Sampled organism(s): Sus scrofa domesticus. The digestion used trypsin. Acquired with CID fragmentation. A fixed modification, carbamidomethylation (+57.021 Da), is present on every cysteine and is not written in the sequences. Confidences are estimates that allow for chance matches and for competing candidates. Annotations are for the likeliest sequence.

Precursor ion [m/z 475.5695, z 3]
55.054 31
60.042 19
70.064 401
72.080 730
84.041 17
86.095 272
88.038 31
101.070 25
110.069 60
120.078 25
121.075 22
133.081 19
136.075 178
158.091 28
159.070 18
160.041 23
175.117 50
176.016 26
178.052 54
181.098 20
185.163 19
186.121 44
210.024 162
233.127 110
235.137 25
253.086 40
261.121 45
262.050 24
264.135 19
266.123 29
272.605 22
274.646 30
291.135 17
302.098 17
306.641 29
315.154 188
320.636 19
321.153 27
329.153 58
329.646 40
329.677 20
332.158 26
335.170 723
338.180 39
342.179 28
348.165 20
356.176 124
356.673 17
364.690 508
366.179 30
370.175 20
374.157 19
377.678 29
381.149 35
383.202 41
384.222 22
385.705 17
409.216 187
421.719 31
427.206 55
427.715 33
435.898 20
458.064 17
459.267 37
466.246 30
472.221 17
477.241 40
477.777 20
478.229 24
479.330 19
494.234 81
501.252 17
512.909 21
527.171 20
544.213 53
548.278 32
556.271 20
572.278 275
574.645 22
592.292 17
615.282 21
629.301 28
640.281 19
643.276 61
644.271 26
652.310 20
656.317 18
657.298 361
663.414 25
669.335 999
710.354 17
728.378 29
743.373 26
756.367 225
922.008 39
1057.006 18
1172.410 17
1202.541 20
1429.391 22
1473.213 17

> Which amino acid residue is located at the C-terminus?
Arginine (R).

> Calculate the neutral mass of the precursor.
1423.687 Da, where the mass equals 3 times (m/z − 1.00728).

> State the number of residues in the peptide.
Residue count: 11.

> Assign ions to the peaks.
mz,ion
175.117,y1
338.180,y2
409.216,y3
572.278,y4
669.335,y5
335.170,y5 2+
466.246,y7 2+
656.317,y10 2+
366.179,b3
494.234,b4
657.298,b5
329.153,b5 2+
756.367,b6
427.206,b7 2+
158.091,y1-NH3
321.153,y2-NH3
652.310,y5-NH3
348.165,b3-H2O
640.281,b5-NH3
320.636,b5-NH3 2+
370.175,b6-NH3 2+
629.301,a5
233.127,internal-PY-CO
261.121,internal-PY
266.123,internal-HQ
332.158,internal-PYA
381.149,internal-DHQ
544.213,internal-DHQY
70.064,Imm-P
72.080,Imm-V
86.095,Imm-L/I
88.038,Imm-D
101.070,Imm-Q
110.069,Imm-H
136.075,Imm-Y

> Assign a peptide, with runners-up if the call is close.
IDHQYVPYAYR (very high)

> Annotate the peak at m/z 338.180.
Peak m/z 338.180 -> y2: the last 2 residues (YR), charge 1+.

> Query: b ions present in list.
b3, b4, b5, b6 and b7.

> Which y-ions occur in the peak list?
y1, y2, y3, y4, y5, y7 and y10.

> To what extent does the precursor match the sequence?
The expected m/z is 475.5701, making the error -1.2 ppm.